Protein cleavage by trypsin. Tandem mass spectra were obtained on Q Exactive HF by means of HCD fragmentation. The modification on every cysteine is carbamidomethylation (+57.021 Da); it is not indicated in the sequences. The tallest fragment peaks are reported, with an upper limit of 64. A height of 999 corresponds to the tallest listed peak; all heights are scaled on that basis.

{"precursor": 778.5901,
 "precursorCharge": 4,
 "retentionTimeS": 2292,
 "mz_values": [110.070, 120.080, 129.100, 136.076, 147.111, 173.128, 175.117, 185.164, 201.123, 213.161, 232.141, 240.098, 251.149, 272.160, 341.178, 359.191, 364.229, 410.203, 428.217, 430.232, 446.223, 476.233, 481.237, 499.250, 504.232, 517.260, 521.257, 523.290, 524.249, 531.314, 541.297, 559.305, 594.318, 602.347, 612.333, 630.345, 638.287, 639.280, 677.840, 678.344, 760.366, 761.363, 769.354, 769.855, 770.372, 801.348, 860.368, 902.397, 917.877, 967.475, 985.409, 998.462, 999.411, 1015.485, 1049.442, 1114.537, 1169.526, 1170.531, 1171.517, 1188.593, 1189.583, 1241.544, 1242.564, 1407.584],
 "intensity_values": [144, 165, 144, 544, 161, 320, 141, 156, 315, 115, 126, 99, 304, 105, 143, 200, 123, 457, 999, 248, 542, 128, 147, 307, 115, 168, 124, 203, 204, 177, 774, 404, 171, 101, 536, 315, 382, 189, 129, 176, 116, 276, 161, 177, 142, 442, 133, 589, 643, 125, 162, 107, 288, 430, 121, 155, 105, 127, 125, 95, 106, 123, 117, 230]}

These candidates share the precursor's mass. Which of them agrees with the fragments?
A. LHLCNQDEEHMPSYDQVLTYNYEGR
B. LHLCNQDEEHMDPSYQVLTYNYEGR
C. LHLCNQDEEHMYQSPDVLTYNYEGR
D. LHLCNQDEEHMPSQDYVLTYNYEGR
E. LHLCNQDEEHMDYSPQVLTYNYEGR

Answer: D

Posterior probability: 99%
Identified fragments: 110.070 is immonium H, 136.076 is immonium Y, 175.117 is y1, 232.141 is y2, 251.149 is b2, 364.229 is b3, 499.250 is y8-H2O++, 524.249 is y4, 638.287 is y5, 801.348 is y6, 860.368 is b14++, 902.397 is y7, 917.877 is b15++, 998.462 is y8-NH3, 999.411 is b16++, 1015.485 is y8, 1114.537 is y9, 1407.584 is b11